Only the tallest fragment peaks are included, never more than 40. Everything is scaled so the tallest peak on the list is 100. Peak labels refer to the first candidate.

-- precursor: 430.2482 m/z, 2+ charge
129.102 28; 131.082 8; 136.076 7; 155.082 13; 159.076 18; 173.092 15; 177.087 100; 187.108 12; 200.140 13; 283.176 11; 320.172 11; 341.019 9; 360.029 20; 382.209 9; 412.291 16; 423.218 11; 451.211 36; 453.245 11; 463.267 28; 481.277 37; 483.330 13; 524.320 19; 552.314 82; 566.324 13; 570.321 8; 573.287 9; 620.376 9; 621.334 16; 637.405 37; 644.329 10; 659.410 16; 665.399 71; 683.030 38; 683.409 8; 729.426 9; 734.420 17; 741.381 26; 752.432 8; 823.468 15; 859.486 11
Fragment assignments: y2 +SA = 177.09, y7 = 659.41, b6 = 570.32, b7 +L = 683.41, y2-H2O = 159.08, b4-H2O = 382.21, b5-H2O = 481.28, b6-H2O = 552.31, b7-H2O = 665.40, b8-H2O = 752.43, a2 = 173.09, p = 859.49, AK internal = 200.14, KVAL internal = 412.29
Putative peptide: EAAKVALSA (strong, 90%)
Molecular formula: C37H66N10O13 | Mass error: +0.9 ppm | Matched intensity: 49% | Backbone bonds with an ion: 3 of 8 | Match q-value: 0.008 | Protein's organism: Homo sapiens | Observed mass: 858.482 Da
Apparently also in the isolation window: RYMPPAHRNF, 3+, precursor 430.22. Ions: b2 = 320.17, b3 = 451.21, y4 = 573.29, y5 = 644.33, y6 = 741.38

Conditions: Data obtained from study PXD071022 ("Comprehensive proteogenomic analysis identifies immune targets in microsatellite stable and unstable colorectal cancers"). The sample was taken from Homo sapiens. Conditions of this sample: material: primary tumor tissue (colon); clinical group: colorectal adenocarcinoma; extract: HLA class I peptides (W6/32 immunoprecipitation). Measurement was carried out with no protease digestion. Spectra were acquired on Orbitrap Ascend.